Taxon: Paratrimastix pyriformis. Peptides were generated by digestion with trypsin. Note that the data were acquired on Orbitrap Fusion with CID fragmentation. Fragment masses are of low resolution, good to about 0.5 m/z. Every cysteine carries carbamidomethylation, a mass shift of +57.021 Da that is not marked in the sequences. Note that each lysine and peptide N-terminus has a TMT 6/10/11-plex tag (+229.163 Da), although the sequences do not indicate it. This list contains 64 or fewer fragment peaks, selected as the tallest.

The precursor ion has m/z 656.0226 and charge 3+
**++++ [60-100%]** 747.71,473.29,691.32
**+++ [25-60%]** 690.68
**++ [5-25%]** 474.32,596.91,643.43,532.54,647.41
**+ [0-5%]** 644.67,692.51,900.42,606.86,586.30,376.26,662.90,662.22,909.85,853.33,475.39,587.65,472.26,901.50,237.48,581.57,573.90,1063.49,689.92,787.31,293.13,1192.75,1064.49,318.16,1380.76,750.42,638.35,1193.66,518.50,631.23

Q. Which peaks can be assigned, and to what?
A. 376.26: y1 +K, 473.29: y2 +P, 586.30: y3 +L, 643.43: y4 +G, 900.42: b5, 1063.49: b6 +Y, 532.54: b6++, 596.91: b7++ +E, 662.22: b8++ +M, 691.32: b9++ +G, 747.71: b10++ +L, 587.65: b7-H2O++, 474.32: y2 M+1, 901.50: b5 M+1

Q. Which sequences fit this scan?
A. NWQELYEMGLPK [very strong]

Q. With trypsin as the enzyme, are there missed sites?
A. Count: 0.

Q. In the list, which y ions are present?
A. y1, y2, y3 and y4.

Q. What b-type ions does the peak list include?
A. b5, b6, b7, b8, b9 and b10.

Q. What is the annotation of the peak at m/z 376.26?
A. mz=376.26; ion=y1; description=the last residue (K), charge 1+